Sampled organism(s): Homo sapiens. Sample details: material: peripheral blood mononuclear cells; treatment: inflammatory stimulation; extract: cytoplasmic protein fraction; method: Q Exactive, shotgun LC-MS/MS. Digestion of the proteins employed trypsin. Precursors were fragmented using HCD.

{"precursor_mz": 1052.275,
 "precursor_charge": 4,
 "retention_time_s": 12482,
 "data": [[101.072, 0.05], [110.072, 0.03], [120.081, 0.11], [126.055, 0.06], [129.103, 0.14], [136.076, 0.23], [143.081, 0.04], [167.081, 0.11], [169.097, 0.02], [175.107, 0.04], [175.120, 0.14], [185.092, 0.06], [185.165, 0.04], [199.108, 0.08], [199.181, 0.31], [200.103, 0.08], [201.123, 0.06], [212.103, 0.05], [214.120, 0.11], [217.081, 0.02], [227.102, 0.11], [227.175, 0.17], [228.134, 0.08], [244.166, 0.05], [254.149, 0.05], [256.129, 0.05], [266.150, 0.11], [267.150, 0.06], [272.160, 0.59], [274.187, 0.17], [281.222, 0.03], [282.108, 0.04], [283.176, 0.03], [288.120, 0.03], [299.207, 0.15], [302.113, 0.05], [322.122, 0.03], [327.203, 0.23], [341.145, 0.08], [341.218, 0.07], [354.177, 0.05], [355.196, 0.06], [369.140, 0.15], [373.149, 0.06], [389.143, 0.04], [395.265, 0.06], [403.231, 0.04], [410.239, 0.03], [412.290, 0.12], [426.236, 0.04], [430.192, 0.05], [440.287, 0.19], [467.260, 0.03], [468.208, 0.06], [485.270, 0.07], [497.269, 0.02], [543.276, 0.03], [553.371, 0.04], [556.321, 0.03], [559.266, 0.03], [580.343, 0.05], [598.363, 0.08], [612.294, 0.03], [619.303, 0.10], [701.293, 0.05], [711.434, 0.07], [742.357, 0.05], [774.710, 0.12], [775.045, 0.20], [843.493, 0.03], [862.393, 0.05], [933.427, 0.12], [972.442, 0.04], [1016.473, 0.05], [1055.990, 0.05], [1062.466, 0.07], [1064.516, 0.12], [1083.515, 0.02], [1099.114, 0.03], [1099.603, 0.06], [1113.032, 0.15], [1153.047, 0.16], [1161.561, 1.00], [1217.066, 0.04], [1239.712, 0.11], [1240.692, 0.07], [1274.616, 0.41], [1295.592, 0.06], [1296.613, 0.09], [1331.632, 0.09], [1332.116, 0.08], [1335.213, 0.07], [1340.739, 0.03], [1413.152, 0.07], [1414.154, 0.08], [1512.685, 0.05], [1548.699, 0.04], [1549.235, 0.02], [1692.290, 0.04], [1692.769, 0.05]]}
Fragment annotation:
175.120: y1
274.187: y2
403.231: y3
619.303: y5
862.393: y7
933.427: y8
1062.466: y9
1064.516: y18++
1113.032: y19++
742.357: y19+++
1161.561: y20++
774.710: y20+++
1274.616: y22++
1331.632: y23++
1413.152: y24++
1512.685: y26++
227.175: b2
341.218: b4
440.287: b5
553.371: b6
711.434: b8
1055.990: y18-NH3++
1153.047: y20-NH3++
1217.066: y21-H2O++
199.181: a2
412.290: a5
143.081: internal-AA
199.108: internal-PE-CO
200.103: internal-AQ
201.123: internal-IS
212.103: internal-NP
214.120: internal-GGV
217.081: internal-SE
227.102: internal-PE
228.134: internal-NI
254.149: internal-ISA-H2O
272.160: internal-ISA
288.120: internal-SEA
327.203: internal-LGGV
341.145: internal-NPE
101.072: imm Q
110.072: imm H
136.076: imm Y
775.045: y20+++ iso1
Sequence: ILGGVISAISEAAAQYNPEPPPPRTHYSNIEANESEEVR
Posterior probability: 0.99
Modified residues: none
Matched intensity: 66%
Cleavages seen: 19 of 38
Protein: Calpain small subunit 1 (CAPNS1, P04632)
Protein's organism: Homo sapiens
Measured neutral mass: 4205.071 Da
Residues the ladder does not order: S7-A8, I9-A13, A14-Q15, P18-E19, P22-I30, N33-E34, S35-E36